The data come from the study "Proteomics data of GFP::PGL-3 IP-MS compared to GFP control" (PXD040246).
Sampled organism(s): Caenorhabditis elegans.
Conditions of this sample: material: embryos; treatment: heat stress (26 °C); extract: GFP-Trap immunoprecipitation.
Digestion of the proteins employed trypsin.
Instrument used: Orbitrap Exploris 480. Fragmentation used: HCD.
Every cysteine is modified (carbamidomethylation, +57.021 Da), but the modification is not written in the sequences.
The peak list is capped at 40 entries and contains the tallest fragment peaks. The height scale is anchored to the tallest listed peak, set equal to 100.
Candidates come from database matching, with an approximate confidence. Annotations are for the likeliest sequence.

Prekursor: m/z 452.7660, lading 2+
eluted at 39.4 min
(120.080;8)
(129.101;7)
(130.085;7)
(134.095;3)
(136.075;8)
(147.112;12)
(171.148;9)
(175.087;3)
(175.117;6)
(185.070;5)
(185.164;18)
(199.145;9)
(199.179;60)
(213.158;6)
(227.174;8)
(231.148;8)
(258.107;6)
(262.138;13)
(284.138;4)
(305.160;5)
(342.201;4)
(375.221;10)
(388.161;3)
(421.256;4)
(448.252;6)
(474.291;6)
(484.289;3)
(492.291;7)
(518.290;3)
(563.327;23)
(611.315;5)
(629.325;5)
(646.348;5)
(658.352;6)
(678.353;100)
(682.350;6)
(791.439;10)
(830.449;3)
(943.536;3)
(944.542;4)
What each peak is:
120.080  imm(F)
175.117  y1
199.179  a2
227.174  b2
258.107  internal-DAA
305.160  y2-NH3
342.201  b3
421.256  y3
492.291  y4
563.327  y5
678.353  y6
791.439  y7
Peptide candidates:
#1 LIDAAVFR: high, 99%
Theoretical neutral mass: 903.5178 Da | Precursor error: -0.4 ppm | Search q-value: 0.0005 | Order not shown by the fragments: V6-F7